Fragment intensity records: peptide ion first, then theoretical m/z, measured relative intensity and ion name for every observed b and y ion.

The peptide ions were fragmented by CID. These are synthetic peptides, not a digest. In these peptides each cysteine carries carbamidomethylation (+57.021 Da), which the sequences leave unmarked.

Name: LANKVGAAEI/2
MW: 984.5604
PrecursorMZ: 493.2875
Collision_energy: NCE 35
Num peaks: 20
185.128 23 b2
261.145 7 y2
299.171 7 b3
332.182 8 y3
363.219 3 b8²⁺
401.227 8 y8²⁺
403.219 4 y4
427.266 16 b4
427.740 100 b9²⁺
436.745 10 y9²⁺
460.240 16 y5
526.335 18 b5
559.309 20 y6
583.356 8 b6
654.393 20 b7
687.404 10 y7
725.430 28 b8
801.446 82 y8
854.473 34 b9
872.484 9 y9

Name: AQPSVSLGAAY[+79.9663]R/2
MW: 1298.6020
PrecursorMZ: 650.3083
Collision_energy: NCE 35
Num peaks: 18
200.103 3 b2
418.149 2 y2
483.256 3 b5
489.186 3 y3
502.234 2 y9²⁺
550.760 100 y10²⁺
560.223 3 y4
570.288 2 b6
614.790 2 y11²⁺
617.244 13 y5
683.372 3 b7
730.328 3 y6
740.394 1 b8
811.431 2 b9
817.360 12 y7
882.468 2 b10
916.429 2 y8
1100.514 28 y10

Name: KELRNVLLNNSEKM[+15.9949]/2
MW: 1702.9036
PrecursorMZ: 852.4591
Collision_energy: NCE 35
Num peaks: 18
294.148 6 y2
510.223 3 y4
527.330 3 b4
624.266 6 y5
641.373 6 b5
705.889 26 b12²⁺
723.890 40 y12²⁺
738.309 14 y6
740.441 14 b6
769.936 100 b13²⁺
788.412 17 y13²⁺
964.477 6 y8
966.609 31 b8
1080.652 14 b9
1177.588 3 y10
1194.695 9 b10
1281.727 9 b11
1410.770 20 b12

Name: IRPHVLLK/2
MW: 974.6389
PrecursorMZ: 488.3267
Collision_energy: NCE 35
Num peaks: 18
147.113 12 y1
236.678 2 y4²⁺
260.197 26 y2
270.192 25 b2
302.190 37 b5²⁺
353.734 2 y6²⁺
358.732 100 b6²⁺
367.245 2 b3
373.281 28 y3
415.274 47 b7²⁺
431.785 5 y7²⁺
472.349 11 y4
504.304 19 b4
603.373 43 b5
609.408 1 y5
706.461 55 y6
716.457 88 b6
829.541 98 b7

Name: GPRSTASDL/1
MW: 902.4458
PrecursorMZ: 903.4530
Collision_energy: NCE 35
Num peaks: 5
311.183 2 b3
570.299 2 b6
657.331 3 b7
749.379 8 y7
772.358 100 b8

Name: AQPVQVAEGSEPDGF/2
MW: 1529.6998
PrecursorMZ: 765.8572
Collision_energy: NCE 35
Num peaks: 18
338.135 2 y3
396.224 12 b4
435.187 77 y4
524.283 19 b5
564.230 44 y5
623.351 82 b6
651.262 10 y6
694.388 52 b7
708.284 100 y7
823.431 88 b8
837.326 45 y8
880.452 11 b9
908.363 100 y9
967.484 60 b10
1007.432 33 y10
1096.527 83 b11
1135.490 29 y11
1308.607 4 b13

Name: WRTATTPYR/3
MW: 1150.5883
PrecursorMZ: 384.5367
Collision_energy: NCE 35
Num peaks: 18
175.119 2 y1
218.121 53 y3²⁺
258.140 4 b4²⁺
268.645 16 y4²⁺
308.664 14 b5²⁺
319.169 4 y5²⁺
338.182 7 y2
343.188 2 b2
354.687 1 y6²⁺
359.188 34 b6²⁺
435.235 100 y3
444.235 2 b3
483.262 5 y8²⁺
515.273 4 b4
536.283 11 y4
616.320 8 b5
637.330 2 y5
717.368 15 b6